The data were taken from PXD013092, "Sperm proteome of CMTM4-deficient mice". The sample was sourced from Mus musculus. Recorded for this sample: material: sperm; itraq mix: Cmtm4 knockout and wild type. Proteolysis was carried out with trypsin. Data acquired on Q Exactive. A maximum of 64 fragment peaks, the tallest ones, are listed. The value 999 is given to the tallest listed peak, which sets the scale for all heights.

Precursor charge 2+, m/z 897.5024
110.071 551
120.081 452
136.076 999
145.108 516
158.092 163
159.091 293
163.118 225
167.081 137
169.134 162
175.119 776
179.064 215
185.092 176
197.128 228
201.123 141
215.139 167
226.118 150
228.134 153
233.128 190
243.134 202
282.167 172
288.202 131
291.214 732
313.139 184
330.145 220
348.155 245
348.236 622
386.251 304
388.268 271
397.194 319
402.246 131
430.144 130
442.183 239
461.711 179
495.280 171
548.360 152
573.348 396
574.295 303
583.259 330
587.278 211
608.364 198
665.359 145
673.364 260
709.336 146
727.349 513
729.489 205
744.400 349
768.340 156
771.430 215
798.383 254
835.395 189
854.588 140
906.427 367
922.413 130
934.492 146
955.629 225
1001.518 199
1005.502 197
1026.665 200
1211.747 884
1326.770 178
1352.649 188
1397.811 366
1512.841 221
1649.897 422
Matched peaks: 110.071 = imm(H), 145.108 = tag ion, 158.092 = y1-NH3, 175.119 = y1, 282.167 = b1, 288.202 = y2, 397.194 = b2, 461.711 = b8-H2O 2+, 583.259 = b4, 768.340 = b6, 854.588 = y7, 922.413 = b8-H2O, 955.629 = y8, 1026.665 = y9, 1211.747 = y11, 1326.770 = y12, 1397.811 = y13, 1512.841 = y14
Ranked matches:
1. (itraq4)-HDADGQATLLNLLLR | very high, 99%
Precursor error: -0.8 ppm | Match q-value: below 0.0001 | Organism: Mus musculus | Neutral mass: 1792.990 Da | Residues the ladder does not order: G5-Q6, L9-L13